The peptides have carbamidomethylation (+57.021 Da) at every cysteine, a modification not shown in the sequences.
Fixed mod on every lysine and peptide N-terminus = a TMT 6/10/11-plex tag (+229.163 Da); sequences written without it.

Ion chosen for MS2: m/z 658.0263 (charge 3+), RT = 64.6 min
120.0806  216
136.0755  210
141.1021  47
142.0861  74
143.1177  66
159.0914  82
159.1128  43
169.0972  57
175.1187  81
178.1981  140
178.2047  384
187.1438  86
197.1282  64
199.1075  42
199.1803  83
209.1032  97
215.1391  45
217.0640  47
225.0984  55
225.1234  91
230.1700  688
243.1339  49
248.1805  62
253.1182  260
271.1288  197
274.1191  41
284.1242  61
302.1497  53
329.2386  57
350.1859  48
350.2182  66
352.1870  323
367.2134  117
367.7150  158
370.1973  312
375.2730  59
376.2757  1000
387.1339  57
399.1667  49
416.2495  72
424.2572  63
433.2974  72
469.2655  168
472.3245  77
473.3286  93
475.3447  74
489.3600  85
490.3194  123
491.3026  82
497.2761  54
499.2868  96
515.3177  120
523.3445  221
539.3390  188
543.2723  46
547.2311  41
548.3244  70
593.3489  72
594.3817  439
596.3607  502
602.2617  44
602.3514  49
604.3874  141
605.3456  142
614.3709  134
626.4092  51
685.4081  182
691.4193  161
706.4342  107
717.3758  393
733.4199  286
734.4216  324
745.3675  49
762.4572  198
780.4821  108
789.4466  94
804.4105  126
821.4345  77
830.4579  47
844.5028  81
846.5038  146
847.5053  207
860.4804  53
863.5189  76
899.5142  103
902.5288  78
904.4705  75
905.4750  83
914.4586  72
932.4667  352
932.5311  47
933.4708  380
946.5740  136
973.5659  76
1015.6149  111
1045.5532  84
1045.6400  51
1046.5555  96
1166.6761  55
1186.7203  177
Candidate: WVSDSQIM[+15.9949]SVAFK [99%]
Modified residues: oxidation on M8
Molecular formula: C84[13C]8H144N18[15N]2O25S
Theoretical neutral mass: 1971.0541 Da
Error: +1.5 ppm
Share of listed intensity explained: 35%
Bond coverage: 11 of 12
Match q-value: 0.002
Protein: Macrophage mannose receptor 1 (Mrc1, Q61830)
Position in protein: 60-72
Protein's organism: Mus musculus
Annotation: 120.08 = Imm-F, 159.09 = Imm-W, 230.17 = cleaved tag, 376.28 = y_1, 416.25 = b_1, 515.32 = b_2, 523.34 = y_2, 594.38 = y_3, 602.35 = b_3, 717.38 = b_4, 780.48 = y_5, 804.41 = b_5, 863.52 = y_6-CH4SO, 904.47 = a_6, 905.48 = a_6 M+1, 914.46 = b_6-H2O, 932.47 = b_6, 933.47 = b_6 M+1, 1045.55 = b_7, 1046.56 = b_7 M+1

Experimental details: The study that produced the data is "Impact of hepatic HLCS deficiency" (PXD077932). Biological source: Mus musculus. Experimental condition: run type: fraction series; material: liver; genotype: Hlcs floxed; time: 24 h fasted; tmt mix: eGFP-injected control and iCre-injected Hlcs liver knockout; fraction: 10. The enzyme used for digestion was trypsin. Fragmentation by HCD; spectra measured on Orbitrap Fusion Lumos.